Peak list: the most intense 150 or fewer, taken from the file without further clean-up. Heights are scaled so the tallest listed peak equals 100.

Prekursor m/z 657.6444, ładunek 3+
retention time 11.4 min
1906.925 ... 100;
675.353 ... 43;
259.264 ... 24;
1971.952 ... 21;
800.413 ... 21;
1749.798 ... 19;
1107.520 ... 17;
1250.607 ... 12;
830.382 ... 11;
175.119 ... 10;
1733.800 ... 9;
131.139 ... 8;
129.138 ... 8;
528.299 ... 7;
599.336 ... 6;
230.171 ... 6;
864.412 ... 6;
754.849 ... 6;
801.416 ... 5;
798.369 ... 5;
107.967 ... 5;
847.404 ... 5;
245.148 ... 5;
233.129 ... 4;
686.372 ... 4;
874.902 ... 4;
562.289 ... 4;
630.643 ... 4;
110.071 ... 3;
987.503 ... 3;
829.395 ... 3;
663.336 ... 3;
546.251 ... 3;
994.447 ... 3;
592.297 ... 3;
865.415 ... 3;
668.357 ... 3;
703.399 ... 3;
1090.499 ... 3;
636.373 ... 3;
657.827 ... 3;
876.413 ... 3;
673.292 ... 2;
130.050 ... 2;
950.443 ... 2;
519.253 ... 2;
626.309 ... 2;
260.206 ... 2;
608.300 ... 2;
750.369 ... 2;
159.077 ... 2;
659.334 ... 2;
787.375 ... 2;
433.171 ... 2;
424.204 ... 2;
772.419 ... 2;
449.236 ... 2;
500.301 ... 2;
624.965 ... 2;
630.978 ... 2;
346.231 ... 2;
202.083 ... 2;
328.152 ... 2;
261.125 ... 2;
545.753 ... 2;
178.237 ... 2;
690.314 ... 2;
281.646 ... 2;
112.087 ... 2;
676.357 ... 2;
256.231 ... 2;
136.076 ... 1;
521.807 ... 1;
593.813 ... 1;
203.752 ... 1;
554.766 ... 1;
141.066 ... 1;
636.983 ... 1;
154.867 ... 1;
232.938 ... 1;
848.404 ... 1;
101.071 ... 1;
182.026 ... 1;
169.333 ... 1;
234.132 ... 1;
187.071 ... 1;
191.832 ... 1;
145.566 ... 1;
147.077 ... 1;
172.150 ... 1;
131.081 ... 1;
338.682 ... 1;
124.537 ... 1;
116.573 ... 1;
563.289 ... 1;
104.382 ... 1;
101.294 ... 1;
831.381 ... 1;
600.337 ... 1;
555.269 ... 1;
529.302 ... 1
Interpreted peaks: 101.071 -> imm Q; 112.087 -> imm R-NH3; 129.138 -> reporter ion; 131.139 -> reporter ion; 136.076 -> imm Y; 175.119 -> y1; 230.171 -> intact tag; 245.148 -> y4(2+); 424.204 -> y8(2+); 433.171 -> int PYGD; 528.299 -> b3-CH4SO; 529.302 -> b3-CH4SO 13C; 545.753 -> y10-NH3(2+); 592.297 -> b3; 599.336 -> b4-CH4SO; 600.337 -> b4-CH4SO 13C; 663.336 -> b4; 675.353 -> y6; 676.357 -> y6 13C; 686.372 -> b5-CH4SO; 690.314 -> y13(2+); 750.369 -> b5; 800.413 -> b6-CH4SO; 801.416 -> b6-CH4SO 13C; 829.395 -> y8-H2O; 830.382 -> y8-NH3; 831.381 -> y8-NH3 13C; 847.404 -> y8; 848.404 -> y8 13C; 864.412 -> b6; 865.415 -> b6 13C; 1090.499 -> y10-NH3; 1107.520 -> y10
Shortlist:
1. [TMT6plex]-M[Oxidation]SQASNPYGDGEASRR (0.99)
Calculated monoisotopic mass: 1969.9115 Da; Error: -0.1 ppm; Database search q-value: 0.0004; Source protein: UDP-N-acetylglucosamine 2-epimerase (mnaA, P39131); Protein positions: 343-358; Protein's organism: Bacillus subtilis; Neutral mass: 1969.911 Da; Order taken from the database: M1-Q3, P7-Y8, G9-D10, G11-E12, A13-R15

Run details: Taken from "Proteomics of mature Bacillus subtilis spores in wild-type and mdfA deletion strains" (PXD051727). The biological material was derived from Bacillus subtilis PY79. Experimental condition: strain: PY79; material: mature spores; extract: high pH reversed-phase peptide fraction; fraction: 1. The protease used was trypsin. Measured on Orbitrap Fusion.